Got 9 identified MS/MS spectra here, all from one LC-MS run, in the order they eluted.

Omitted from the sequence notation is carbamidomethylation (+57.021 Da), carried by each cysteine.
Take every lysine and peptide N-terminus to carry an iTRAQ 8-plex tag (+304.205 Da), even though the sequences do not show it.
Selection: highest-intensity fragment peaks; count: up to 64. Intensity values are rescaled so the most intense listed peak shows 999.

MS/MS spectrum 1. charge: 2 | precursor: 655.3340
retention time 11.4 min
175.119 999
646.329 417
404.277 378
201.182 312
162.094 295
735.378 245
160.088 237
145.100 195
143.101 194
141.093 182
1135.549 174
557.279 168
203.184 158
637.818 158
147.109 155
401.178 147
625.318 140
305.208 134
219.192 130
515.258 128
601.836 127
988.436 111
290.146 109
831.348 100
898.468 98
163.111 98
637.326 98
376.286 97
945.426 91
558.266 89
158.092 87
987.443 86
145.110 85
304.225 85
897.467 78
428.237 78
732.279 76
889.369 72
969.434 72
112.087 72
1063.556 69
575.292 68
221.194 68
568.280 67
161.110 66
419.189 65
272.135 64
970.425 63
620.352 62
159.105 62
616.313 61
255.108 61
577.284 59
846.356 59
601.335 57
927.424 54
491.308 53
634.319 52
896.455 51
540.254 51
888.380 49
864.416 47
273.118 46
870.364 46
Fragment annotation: 175.12 (y1 +R); 290.15 (y2 +D); 575.29 (y4 +ER); 404.28 (b1 +V); 491.31 (b2 +S); 620.35 (b3 +E); 735.38 (b4 +D); 864.42 (b5 +E); 1135.55 (b7 +RD); 568.28 (b7++); 158.09 (y1-NH3); 272.14 (y2-H2O); 273.12 (y2-NH3); 428.24 (y3-H2O); 557.28 (y4-H2O); 558.27 (y4-NH3); 401.18 (y6-H2O++); 888.38 (y7-H2O); 889.37 (y7-NH3); 376.29 (a1); 646.33 (prec-H2O++); 112.09 (imm R-NH3)
Possible sequences:
1. VSEDERDR (confident, 99%)
Explained intensity: 44%; Cleavages seen: 7 of 7

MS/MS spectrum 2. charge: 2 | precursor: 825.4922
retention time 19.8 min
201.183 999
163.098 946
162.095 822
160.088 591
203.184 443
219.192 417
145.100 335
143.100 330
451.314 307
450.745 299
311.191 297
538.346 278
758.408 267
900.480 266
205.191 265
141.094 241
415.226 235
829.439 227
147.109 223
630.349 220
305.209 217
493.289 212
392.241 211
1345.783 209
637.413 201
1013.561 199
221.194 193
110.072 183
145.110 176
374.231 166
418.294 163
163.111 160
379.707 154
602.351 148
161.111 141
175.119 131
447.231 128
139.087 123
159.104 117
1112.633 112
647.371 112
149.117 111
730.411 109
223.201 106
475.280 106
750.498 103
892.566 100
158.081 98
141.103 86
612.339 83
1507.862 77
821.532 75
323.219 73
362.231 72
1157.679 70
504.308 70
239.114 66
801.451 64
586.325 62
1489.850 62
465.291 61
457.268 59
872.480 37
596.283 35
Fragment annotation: 451.31 (y1 +K); 538.35 (y2 +S); 637.41 (y3 +V); 750.50 (y4 +I); 821.53 (y5 +A); 892.57 (y6 +A); 1157.68 (y8 +HQ); 392.24 (b1 +S); 493.29 (b2 +T); 630.35 (b3 +H); 758.41 (b4 +Q); 829.44 (b5 +A); 415.23 (b5++); 900.48 (b6 +A); 450.75 (b6++); 1013.56 (b7 +I); 1112.63 (b8 +V); 475.28 (b2-H2O); 612.34 (b3-H2O); 465.29 (a2); 602.35 (a3); 730.41 (a4); 801.45 (a5); 872.48 (a6); 110.07 (imm H); 305.21 (intact tag)
Possible sequences:
1. STHQAAIVSK (confident, 99%)
Explained intensity: 33%; Cleavages seen: 9 of 9

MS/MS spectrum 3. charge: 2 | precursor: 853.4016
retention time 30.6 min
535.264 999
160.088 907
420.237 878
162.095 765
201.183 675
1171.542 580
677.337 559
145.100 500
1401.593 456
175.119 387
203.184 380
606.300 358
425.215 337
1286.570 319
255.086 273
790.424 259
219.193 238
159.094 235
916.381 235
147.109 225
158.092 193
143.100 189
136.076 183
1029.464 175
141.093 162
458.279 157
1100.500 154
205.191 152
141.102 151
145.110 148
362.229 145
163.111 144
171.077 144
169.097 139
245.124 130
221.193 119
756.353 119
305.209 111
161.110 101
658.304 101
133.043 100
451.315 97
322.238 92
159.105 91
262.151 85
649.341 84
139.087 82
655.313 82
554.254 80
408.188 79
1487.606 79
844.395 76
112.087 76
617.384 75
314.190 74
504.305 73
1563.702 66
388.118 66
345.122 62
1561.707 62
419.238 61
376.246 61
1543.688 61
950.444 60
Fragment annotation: 175.12 (y1 +R); 262.15 (y2 +S); 425.22 (y3 +Y); 554.25 (y4 +E); 655.31 (y5 +T); 756.35 (y6 +T); 916.38 (y7 +C); 1029.46 (y8 +I); 1100.50 (y9 +A); 1171.54 (y10 +A); 1286.57 (y11 +D); 420.24 (b1 +D); 535.26 (b2 +D); 606.30 (b3 +A); 677.34 (b4 +A); 790.42 (b5 +I); 950.44 (b6 +C); 158.09 (y1-NH3); 245.12 (y2-NH3); 408.19 (y3-NH3); 649.34 (a4); 844.40 (prec-H2O++); 112.09 (imm R-NH3); 133.04 (imm C(cam)); 136.08 (imm Y)
Possible sequences:
1. DDAAICTTEYSR (confident, 99%)
Explained intensity: 46%; Cleavages seen: 11 of 11

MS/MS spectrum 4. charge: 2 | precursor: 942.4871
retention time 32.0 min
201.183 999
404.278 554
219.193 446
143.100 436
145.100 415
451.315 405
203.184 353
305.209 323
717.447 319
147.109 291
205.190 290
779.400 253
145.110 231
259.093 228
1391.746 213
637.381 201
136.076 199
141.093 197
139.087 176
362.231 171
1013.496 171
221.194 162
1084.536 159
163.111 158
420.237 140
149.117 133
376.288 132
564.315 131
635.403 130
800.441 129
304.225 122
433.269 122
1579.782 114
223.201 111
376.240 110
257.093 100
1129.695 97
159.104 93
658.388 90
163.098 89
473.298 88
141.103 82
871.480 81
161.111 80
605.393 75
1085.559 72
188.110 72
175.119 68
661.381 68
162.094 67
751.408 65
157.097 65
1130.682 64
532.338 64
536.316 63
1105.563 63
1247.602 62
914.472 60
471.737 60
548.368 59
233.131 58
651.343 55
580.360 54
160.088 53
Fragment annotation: 451.32 (y1 +K); 580.36 (y2 +E); 637.38 (y3 +G); 800.44 (y4 +Y); 871.48 (y5 +A); 1105.56 (y7 +YA); 404.28 (b1 +V); 564.32 (b2 +C); 651.34 (b3 +S); 779.40 (b4 +Q); 1013.50 (b6 +YA); 1084.54 (b7 +A); 1247.60 (b8 +Y); 376.29 (a1); 536.32 (a2); 751.41 (a4); 136.08 (imm Y); 305.21 (intact tag)
Possible sequences:
1. VCSQYAAYGEK (confident, 99%)
Explained intensity: 29%; Cleavages seen: 9 of 10

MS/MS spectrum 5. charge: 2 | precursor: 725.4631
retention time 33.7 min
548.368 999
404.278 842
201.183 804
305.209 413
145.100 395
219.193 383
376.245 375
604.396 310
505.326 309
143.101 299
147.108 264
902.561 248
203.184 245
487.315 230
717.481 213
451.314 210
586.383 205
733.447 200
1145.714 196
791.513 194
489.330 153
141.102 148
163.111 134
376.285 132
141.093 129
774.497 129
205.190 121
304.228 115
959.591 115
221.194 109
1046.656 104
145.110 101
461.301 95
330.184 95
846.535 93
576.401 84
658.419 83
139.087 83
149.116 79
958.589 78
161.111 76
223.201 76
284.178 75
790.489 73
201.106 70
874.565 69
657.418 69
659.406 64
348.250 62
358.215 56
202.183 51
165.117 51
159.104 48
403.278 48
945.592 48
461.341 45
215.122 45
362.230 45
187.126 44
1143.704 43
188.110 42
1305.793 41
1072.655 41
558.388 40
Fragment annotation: 451.31 (y1 +K); 548.37 (y2 +P); 733.45 (y4 +GQ); 846.54 (y5 +L); 945.59 (y6 +V); 1046.66 (y7 +T); 404.28 (b1 +V); 505.33 (b2 +T); 604.40 (b3 +V); 717.48 (b4 +L); 774.50 (b5 +G); 902.56 (b6 +Q); 658.42 (y3-H2O); 659.41 (y3-NH3); 487.32 (b2-H2O); 586.38 (b3-H2O); 376.29 (a1); 576.40 (a3); 874.57 (a6); 305.21 (intact tag)
Possible sequences:
1. VTVLGQPK (confident, 99%)
Explained intensity: 46%; Cleavages seen: 7 of 7

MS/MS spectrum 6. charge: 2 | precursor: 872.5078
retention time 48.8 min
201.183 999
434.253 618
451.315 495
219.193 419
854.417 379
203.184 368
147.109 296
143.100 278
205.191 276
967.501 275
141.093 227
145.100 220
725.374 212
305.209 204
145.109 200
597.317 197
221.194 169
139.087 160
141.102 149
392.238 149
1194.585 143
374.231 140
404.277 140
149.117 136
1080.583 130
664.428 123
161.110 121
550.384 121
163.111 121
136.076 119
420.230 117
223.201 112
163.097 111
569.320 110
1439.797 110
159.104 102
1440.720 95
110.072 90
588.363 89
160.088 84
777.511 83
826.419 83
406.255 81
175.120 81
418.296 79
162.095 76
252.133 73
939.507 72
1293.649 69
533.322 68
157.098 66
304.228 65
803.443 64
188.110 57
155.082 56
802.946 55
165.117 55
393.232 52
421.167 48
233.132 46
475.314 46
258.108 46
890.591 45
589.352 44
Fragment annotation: 451.32 (y1 +K); 550.38 (y2 +V); 664.43 (y3 +N); 777.51 (y4 +L); 890.59 (y5 +L); 434.25 (b1 +E); 597.32 (b2 +Y); 725.37 (b3 +Q); 854.42 (b4 +E); 967.50 (b5 +L); 1080.58 (b6 +L); 406.26 (a1); 569.32 (a2); 826.42 (a4); 939.51 (a5); 421.17 (YQE internal); 136.08 (imm Y); 305.21 (intact tag)
Possible sequences:
1. EYQELLNVK (confident, 99%)
Explained intensity: 34%; Cleavages seen: 8 of 8

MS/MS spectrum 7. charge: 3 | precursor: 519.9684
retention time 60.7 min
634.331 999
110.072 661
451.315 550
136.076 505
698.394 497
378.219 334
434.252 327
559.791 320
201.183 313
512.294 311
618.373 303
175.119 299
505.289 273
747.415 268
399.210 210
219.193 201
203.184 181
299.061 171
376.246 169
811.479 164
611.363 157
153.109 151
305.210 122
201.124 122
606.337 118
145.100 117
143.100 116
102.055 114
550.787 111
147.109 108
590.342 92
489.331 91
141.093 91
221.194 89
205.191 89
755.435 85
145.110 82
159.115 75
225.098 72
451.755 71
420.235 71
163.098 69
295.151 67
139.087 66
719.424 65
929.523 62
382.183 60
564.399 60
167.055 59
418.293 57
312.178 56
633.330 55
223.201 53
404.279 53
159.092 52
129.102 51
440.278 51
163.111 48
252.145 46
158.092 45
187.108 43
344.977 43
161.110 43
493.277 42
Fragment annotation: 175.12 (y1 +R); 312.18 (y2 +H); 399.21 (y3 +S); 512.29 (y4 +L); 611.36 (y5 +V); 698.39 (y6 +S); 811.48 (y7 +L); 434.25 (b1 +E); 505.29 (b2 +A); 634.33 (b3 +E); 747.42 (b4 +I); 158.09 (y1-NH3); 295.15 (y2-NH3); 382.18 (y3-NH3); 929.52 (b6-H2O); 606.34 (a3); 719.42 (a4); 159.12 (SV-CO internal); 187.11 (SV internal); 201.12 (LS internal); 225.10 (SH internal); 102.06 (imm E); 110.07 (imm H)
Possible sequences:
1. EAEILSVLSHR (confident, 99%)
Explained intensity: 48%; Cleavages seen: 10 of 10

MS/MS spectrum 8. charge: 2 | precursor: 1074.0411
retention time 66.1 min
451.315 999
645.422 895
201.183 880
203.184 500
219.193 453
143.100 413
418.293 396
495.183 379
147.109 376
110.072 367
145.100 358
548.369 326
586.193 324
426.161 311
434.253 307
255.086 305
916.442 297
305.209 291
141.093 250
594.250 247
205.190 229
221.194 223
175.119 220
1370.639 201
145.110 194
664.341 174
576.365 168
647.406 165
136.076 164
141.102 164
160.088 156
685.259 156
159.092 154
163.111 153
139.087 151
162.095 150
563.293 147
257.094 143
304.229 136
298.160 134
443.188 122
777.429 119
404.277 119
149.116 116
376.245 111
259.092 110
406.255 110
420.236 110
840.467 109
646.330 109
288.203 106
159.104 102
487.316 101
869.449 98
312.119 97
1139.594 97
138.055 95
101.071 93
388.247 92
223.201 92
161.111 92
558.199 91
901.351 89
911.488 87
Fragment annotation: 175.12 (y1 +R); 916.44 (y8); 1370.64 (y12); 434.25 (b1 +E); 563.29 (b2 +E); 664.34 (b3 +T); 777.43 (b4 +L); 646.33 (b3-H2O); 406.26 (a1); 159.09 (imm W); 305.21 (intact tag)
Possible sequences:
1. EETLPLEDGWWGPGTR (fairly confident, 90%)
Explained intensity: 15%; Cleavages seen: 6 of 15

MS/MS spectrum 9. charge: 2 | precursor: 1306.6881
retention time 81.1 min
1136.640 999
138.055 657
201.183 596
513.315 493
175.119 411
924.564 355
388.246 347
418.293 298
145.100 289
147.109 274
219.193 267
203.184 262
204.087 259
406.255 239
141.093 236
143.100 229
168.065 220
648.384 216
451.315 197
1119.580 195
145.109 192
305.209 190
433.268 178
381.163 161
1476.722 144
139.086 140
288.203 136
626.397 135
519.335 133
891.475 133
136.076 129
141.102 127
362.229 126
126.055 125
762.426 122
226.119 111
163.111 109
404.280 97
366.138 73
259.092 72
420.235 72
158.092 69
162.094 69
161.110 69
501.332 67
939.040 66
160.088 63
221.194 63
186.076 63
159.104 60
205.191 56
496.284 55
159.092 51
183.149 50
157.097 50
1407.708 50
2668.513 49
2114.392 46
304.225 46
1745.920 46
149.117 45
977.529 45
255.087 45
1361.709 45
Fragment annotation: 175.12 (y1 +R); 288.20 (y2 +L); 513.32 (y5 +PAG); 626.40 (y6 +L); 924.56 (y9 +NAL); 1136.64 (y11 +PD); 406.26 (b1 +T); 519.34 (b2 +L); 648.38 (b3 +E); 762.43 (b4 +N); 891.48 (b5 +E); 1119.58 (b7 +LD); 1361.71 (b9 +EL); 1476.72 (b10 +D); 158.09 (y1-NH3); 496.28 (y5-NH3); 501.33 (b2-H2O); 226.12 (PAG internal); 305.21 (intact tag)
Possible sequences:
1. TLENELDELDPDNALLPAGLR (confident, 99%)
Explained intensity: 39%; Cleavages seen: 13 of 20

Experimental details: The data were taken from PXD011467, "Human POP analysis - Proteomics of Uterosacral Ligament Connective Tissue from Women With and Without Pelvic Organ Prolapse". Sample: Homo sapiens. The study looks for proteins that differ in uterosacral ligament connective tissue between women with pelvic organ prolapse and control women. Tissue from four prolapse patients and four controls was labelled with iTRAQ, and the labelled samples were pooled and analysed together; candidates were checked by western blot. Recorded for this sample: material: uterosacral ligament connective tissue. Proteins were subjected to digestion with trypsin. Data were collected on Q Exactive.